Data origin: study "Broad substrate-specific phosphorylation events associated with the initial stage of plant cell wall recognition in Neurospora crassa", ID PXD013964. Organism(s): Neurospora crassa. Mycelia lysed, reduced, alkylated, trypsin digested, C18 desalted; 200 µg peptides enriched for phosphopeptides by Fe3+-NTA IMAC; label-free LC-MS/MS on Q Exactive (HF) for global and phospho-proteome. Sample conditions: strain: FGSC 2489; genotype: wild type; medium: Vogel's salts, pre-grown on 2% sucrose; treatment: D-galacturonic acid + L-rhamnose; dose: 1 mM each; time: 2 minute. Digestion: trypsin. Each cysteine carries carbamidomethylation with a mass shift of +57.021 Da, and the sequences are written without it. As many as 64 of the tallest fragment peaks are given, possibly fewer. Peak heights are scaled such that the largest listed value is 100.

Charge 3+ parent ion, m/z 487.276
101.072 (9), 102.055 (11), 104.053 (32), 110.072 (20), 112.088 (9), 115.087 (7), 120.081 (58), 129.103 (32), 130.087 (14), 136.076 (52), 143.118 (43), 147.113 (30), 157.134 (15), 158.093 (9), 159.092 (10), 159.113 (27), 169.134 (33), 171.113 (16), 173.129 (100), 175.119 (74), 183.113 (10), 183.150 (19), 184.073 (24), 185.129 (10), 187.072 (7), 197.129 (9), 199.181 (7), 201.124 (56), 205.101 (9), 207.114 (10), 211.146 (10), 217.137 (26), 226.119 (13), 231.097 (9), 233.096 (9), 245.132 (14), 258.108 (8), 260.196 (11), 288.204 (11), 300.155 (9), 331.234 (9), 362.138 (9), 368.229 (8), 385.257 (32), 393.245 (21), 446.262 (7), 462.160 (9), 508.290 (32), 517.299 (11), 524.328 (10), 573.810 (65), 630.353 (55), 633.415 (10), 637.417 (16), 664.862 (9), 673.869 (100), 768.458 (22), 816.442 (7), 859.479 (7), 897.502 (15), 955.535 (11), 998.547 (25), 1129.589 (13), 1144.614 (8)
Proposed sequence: ISLMTEMLRPLR, probability 99%
Formula: C63H114N18O17S2 | Theoretical neutral mass: 1458.8051 Da | Share of listed intensity explained: 60% | Source protein: DDENN domain-containing protein (NCU01659, V5IPI7) | Organism: Neurospora crassa | Order taken from the database: T5-E6, M7-R9
Identified fragments:
  673.87 y11++
  173.13 a2
  175.12 y1
  573.81 y9++
  201.12 b2
  630.35 y10++
  104.05 imm. M
  385.26 y3
  508.29 y8++
  217.14 internal-LM-CO
  998.55 y8-NH3
  768.46 y6-NH3
  393.25 y6++
  183.15 internal-PL-CO
  637.42 y5-NH3
  897.50 y7-NH3
  245.13 internal-LM
  1129.59 y9-NH3
  102.06 imm. E
  288.20 y2
  211.15 internal-PL
  183.11 b2-H2O
  524.33 y4-NH3
  231.10 internal-TE
  205.10 internal-MT-CO
  664.86 y11-H2O++
  362.14 internal-MTE
  112.09 imm. R-NH3
  233.10 internal-MT
  158.09 y1-NH3
  368.23 y3-NH3